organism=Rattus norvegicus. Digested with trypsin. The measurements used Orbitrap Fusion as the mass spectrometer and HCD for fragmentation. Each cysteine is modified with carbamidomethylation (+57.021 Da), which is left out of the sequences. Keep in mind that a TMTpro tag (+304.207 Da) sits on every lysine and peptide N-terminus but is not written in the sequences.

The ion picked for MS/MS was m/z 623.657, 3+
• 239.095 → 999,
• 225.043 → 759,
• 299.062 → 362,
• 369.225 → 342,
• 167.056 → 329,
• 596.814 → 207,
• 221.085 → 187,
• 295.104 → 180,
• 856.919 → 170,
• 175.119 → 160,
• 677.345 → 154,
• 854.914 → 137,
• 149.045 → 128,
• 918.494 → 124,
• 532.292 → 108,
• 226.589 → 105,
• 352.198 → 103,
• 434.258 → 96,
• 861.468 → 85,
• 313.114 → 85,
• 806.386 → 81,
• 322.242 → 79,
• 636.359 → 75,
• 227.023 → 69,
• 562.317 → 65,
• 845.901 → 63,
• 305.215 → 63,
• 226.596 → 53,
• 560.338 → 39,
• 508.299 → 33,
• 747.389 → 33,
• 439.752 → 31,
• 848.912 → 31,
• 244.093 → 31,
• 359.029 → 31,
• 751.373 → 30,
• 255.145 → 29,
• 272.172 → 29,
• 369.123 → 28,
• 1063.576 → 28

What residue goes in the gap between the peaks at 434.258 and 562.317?
For a gap of 128.059, the match is glutamine (Q), with residue mass 128.059.

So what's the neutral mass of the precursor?
1867.949 Da, from (m/z − 1.00728) × 3.

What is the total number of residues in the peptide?
It contains 13 residues.

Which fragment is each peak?
y1 +R (175.119), y2 +P (272.172), y3 +P (369.225), y7(2+) (439.752), y9 +QG (1063.576), y9(2+) (532.292), y10(2+) +E (596.814), b1 +E (434.258), b2 +Q (562.317), b3 +D (677.345), b4 +E (806.386), y2-17 (255.145), y3-17 (352.198), y4-17 (508.299), y5-17 (636.359), y7-17 (861.468), y8-17 (918.494), whole tag (305.215)

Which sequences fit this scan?
EQDEQGPQQRPPR, 99%

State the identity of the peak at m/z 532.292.
The ion y9(2+) gives the peak at m/z 532.292; it corresponds to the last 9 residues (QGPQQRPPR), charge 2+.